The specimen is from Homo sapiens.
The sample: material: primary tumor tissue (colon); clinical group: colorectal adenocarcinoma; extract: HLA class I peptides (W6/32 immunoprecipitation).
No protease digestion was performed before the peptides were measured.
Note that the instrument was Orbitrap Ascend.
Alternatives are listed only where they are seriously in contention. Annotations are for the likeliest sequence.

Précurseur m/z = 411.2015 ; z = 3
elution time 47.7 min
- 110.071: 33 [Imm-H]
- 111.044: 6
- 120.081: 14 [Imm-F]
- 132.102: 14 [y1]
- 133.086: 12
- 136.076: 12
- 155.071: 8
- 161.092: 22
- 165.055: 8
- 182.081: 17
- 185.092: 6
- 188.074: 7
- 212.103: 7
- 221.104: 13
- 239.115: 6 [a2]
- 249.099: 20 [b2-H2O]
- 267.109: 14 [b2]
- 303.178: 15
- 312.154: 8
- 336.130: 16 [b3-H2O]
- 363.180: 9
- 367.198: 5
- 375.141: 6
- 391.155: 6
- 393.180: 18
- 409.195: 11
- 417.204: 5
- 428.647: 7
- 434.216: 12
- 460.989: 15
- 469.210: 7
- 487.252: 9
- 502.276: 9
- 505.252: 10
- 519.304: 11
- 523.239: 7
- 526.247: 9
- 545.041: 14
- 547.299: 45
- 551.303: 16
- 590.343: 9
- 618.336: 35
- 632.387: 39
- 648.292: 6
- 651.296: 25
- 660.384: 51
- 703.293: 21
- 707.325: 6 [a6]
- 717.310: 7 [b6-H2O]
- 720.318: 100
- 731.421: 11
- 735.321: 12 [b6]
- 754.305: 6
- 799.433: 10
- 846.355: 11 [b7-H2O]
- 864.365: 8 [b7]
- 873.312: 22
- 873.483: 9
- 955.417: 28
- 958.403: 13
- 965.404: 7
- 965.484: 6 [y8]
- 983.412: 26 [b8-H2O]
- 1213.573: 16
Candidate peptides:
1. EHSPFHEHVL, probability 90%
Mods: none; Calculated mass: 1230.5782 Da; Explained intensity: 20%; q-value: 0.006; Protein: Hsp70-binding protein 1 (HSPBP1, Q9NZL4); Position in protein: 284-293; Species: Homo sapiens
Another precursor seems to contribute: GPHAALLAA (2+), giving 161.092 is y2 | 363.180 is b4 | 434.216 is b5 | 547.299 is b6 | 660.384 is b7 | 731.421 is b8